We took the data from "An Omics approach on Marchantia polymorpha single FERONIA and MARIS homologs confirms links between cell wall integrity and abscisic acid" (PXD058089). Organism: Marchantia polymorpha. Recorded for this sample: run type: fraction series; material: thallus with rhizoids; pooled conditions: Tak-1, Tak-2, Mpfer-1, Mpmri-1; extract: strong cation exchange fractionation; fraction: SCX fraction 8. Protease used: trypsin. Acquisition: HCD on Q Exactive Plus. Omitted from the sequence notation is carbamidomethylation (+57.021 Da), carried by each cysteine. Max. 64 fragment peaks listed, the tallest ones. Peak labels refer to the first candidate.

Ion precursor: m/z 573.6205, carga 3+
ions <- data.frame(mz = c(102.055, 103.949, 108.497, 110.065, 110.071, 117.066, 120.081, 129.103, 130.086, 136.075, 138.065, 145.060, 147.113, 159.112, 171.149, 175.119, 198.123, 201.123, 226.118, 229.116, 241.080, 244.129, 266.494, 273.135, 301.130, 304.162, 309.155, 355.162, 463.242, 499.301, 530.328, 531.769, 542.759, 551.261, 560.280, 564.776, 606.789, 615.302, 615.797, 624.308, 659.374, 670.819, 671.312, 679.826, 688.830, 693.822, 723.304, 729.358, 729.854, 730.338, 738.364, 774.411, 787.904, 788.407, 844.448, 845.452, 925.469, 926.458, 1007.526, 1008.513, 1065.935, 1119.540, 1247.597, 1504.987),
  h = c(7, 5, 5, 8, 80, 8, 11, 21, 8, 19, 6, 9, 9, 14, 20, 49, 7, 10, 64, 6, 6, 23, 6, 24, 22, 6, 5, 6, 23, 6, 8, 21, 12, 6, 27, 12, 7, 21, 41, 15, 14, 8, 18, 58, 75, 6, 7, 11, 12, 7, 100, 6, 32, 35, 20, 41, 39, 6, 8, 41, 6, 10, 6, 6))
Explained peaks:
y1	175.119
y2	304.162
y4	530.328
y5	659.374
y6	788.407
y7	925.469
y7^2	463.242
y8^2	531.769
y9	1119.540
y9^2	560.280
y10	1247.597
y10^2	624.308
y11^2	688.830
y12^2	738.364
y13^2	787.904
b2	145.060
b3	244.129
y10-H2O^2	615.302
y10-NH3^2	615.797
y11-H2O^2	679.826
y12-H2O^2	729.358
y12-NH3^2	729.854
b3-H2O	226.118
a2	117.066
internal-VE-CO	201.123
internal-VE	229.116
Imm-E	102.055
Imm-H	110.071
Candidate: GSVVEQGHHEELLER
Conf.: almost certain
Not ruled out: none
PTMs: none
Molecular formula: C72H115N23O26
Precursor error: +0.8 ppm
Backbone bonds with an ion: 12 of 14
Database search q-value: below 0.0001
Neutral mass: 1717.840 Da